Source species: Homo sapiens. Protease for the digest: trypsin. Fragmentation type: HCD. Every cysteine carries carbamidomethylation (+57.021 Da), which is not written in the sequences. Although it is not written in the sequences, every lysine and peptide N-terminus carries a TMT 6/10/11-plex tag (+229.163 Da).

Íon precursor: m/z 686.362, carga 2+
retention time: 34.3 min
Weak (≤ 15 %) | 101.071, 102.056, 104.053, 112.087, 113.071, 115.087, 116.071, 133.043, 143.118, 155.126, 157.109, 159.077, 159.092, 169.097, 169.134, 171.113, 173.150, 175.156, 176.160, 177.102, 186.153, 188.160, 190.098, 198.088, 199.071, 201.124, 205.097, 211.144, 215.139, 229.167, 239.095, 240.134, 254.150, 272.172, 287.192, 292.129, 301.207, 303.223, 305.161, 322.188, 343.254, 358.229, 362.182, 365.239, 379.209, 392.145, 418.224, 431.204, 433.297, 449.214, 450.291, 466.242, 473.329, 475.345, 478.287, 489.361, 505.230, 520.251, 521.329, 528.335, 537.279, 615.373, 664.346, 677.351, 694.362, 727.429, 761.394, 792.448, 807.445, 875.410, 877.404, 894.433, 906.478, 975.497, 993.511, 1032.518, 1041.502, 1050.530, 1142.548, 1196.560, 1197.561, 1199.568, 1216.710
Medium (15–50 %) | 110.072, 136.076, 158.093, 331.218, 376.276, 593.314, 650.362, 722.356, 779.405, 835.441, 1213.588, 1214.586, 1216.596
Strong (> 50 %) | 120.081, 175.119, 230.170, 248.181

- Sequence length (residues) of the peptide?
  Peptide length = 10 residues.

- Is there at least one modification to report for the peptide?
  No, none.

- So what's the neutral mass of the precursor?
  The value is 1370.709 Da, the product of (m/z − 1.00728) and 2.

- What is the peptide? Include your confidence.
  TFDEIASGFR (confidence 99%)

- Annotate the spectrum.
  175.119 y1, 322.188 y2, 379.209 y3, 466.242 y4, 537.279 y5, 650.362 y6, 779.405 y7, 894.433 y8, 1041.502 y9, 331.218 b1, 478.287 b2, 593.314 b3, 722.356 b4, 835.441 b5, 906.478 b6, 993.511 b7, 1050.530 b8, 157.109 y1-H2O, 158.093 y1-NH3, 305.161 y2-NH3, 362.182 y3-NH3, 449.214 y4-NH3, 520.251 y5-NH3, 761.394 y7-H2O, 877.404 y8-NH3, 975.497 b7-H2O, 1032.518 b8-H2O, 303.223 a1, 450.291 a2, 694.362 a4, 807.445 a5, 677.351 precursor-H2O 2+, 159.077 int AS, 177.102 int GF-CO, 205.097 int GF, 292.129 int SGF, 392.145 int FDE, 505.230 int FDEI, 102.056 E immonium, 112.087 R-NH3 immonium, 120.081 F immonium, 230.170 whole tag